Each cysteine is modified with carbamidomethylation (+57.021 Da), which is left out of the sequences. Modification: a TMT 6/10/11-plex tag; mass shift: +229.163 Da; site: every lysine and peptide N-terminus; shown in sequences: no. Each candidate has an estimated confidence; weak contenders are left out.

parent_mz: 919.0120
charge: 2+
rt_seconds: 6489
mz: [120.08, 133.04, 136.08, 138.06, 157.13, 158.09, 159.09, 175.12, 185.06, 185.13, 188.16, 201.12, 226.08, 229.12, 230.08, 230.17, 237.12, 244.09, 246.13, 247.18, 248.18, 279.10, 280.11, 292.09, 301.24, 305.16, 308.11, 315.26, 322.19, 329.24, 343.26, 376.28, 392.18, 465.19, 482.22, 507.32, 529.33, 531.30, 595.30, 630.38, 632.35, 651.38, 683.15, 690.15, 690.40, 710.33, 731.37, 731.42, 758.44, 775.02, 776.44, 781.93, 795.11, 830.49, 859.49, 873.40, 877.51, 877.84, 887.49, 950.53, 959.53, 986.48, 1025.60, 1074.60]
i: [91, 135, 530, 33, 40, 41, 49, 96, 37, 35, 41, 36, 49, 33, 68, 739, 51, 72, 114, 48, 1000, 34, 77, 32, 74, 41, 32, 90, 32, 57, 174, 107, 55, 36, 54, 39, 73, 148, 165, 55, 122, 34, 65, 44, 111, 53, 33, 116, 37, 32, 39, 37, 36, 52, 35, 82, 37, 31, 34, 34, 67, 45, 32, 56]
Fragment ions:
120.08: Imm-F
159.09: Imm-W
230.17: tag ion
315.26: a1
343.26: b1
376.28: y1
507.32: y2
529.33: b2
630.38: b3
758.44: b4
859.49: a5
887.49: b5
950.53: y7
Ranking:
#1 LWTQEGPAAFMK - very strong, 99%
Modified residues: only the fixed ones
Calculated monoisotopic mass: 1836.0010 Da
Precursor error: +4.6 ppm
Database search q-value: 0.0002
Protein match: Mitochondrial glutamate carrier 2 (Slc25a18, Q9DB41)
Species: Mus musculus
Order not shown by the fragments: G6-F10

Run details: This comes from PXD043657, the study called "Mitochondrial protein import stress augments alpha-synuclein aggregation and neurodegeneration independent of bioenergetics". The specimen is from Mus musculus. Sample details: material: spinal cord, Triton X-100 insoluble fraction; extract: 0.5% Triton X-100 insoluble fraction. Digest: trypsin. Mass spectrometer: Orbitrap Fusion Lumos.